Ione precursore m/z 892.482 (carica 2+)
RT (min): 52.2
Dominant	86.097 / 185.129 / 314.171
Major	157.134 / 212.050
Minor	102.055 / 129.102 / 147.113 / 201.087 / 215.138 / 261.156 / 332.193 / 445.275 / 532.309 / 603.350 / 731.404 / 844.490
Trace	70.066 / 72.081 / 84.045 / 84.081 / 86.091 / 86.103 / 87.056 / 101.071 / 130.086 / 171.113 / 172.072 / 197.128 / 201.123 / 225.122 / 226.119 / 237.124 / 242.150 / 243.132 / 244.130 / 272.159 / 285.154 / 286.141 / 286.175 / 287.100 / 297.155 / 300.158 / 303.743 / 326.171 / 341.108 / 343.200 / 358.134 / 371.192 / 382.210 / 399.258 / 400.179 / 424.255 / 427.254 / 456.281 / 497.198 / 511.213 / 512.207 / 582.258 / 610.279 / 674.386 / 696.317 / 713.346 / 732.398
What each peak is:
m/z 72.08: imm(V)
m/z 84.05: imm(E-H2O)
m/z 84.08: imm(K-NH3)
m/z 86.10: imm(L/I)
m/z 87.06: imm(N)
m/z 102.06: imm(E)
m/z 129.10: y1-H2O
m/z 130.09: y1-NH3
m/z 147.11: y1
m/z 157.13: a2
m/z 171.11: internal LG
m/z 172.07: internal GN
m/z 185.13: b2
m/z 201.09: internal AE
m/z 201.12: internal SL
m/z 215.14: internal EL-CO
m/z 225.12: internal EL-H2O
m/z 242.15: internal IGA
m/z 243.13: internal EL
m/z 244.13: y2-NH3
m/z 261.16: y2
m/z 272.16: internal ASL
m/z 285.15: internal LGN
m/z 286.18: a3
m/z 287.10: internal GND
m/z 300.16: internal ELG
m/z 314.17: b3
m/z 332.19: y3
m/z 343.20: internal AASL
m/z 358.13: internal GNDA
m/z 371.19: internal AELG
m/z 399.26: a4
m/z 427.25: b4
m/z 445.28: y4
m/z 532.31: y5
m/z 603.35: y6
m/z 674.39: y7
m/z 696.32: b7-NH3
m/z 713.35: b7
m/z 731.40: y8
m/z 844.49: y9
What it could be:
- LAELGNDAGVIGAASLANK (high)
PTMs: none
Formula: C76H130N22O27
Theoretical neutral mass: 1782.9476 Da
Share of listed intensity explained: 82%
Source protein: Glucokinase (FTRO_0030260, A0A3F3H0D9)
Location: 301-319
Observed mass: 1782.949 Da
Residues whose order the peaks leave open: L1-A2, G5-D7, A8-V10

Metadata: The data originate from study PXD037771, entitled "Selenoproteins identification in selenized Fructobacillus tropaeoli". The material is from Fructobacillus tropaeoli. Enzymatic digestion was performed using trypsin. Peptides were fragmented with HCD and the spectra were recorded on Q Exactive HF.